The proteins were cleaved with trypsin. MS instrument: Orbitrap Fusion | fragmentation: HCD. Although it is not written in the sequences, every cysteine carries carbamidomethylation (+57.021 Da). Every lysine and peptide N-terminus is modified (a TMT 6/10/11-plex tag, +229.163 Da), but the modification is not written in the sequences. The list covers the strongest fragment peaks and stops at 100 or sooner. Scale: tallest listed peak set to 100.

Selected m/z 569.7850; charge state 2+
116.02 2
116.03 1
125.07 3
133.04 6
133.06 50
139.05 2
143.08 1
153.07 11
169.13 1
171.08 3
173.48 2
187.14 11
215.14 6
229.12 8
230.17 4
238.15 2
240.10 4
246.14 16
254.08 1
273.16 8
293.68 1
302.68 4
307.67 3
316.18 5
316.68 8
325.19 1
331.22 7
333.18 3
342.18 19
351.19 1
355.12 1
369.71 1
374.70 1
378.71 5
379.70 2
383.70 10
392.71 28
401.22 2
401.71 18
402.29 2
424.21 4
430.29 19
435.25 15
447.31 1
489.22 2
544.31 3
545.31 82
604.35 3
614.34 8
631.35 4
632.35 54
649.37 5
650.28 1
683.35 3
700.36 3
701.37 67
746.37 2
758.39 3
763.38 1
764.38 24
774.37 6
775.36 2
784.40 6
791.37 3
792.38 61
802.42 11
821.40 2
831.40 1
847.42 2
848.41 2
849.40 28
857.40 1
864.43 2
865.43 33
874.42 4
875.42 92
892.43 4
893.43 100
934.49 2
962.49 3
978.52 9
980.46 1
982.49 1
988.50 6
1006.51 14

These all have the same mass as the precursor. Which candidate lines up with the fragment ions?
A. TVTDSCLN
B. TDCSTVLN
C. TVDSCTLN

C; TVDSCTLN. How many b and y ions does each candidate match? 6 for A, 5 for B and 9 for C.

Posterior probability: 0.99
Annotated peaks:
133.06 → y1 +N
246.14 → y2 +L
331.22 → b1 +T
430.29 → b2 +V
545.31 → b3 +D
632.35 → b4 +S
792.38 → b5 +C
893.43 → b6 +T
1006.51 → b7 +L
116.03 → y1-17
229.12 → y2-17
614.34 → b4-18
774.37 → b5-18
875.42 → b6-18
988.50 → b7-18
402.29 → a2
604.35 → a4
764.38 → a5
865.43 → a6
978.52 → a7
187.14 → int TL-28
215.14 → int TL
133.04 → imm. C(cam)
230.17 → cleaved tag